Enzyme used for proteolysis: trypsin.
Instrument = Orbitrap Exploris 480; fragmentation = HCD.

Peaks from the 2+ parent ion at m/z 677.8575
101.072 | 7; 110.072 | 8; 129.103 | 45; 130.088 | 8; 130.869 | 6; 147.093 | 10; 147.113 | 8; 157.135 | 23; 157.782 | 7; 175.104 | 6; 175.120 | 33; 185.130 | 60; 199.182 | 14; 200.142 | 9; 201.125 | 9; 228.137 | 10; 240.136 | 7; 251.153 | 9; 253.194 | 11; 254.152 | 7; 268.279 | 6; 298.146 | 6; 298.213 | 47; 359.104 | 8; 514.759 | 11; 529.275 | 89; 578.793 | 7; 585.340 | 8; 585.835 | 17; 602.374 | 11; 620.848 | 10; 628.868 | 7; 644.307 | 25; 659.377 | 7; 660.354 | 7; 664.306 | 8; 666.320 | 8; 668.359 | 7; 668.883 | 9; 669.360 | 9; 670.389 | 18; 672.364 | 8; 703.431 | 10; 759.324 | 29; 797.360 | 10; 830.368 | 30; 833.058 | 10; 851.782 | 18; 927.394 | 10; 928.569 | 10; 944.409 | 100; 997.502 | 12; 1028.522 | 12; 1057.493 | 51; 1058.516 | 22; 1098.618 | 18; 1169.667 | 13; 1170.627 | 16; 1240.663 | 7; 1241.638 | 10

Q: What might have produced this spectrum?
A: {"IAIINADDPAADR": "high, 99%"}

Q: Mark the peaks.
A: {"157.135": "a2+", "175.120": "y1+", "185.130": "b2+", "200.142": "IN-CO internal", "228.137": "IN internal", "240.136": "PAA internal", "298.213": "b3+", "529.275": "y5+", "644.307": "y6+", "759.324": "y7+", "830.368": "y8+", "944.409": "y9+", "1057.493": "y10+"}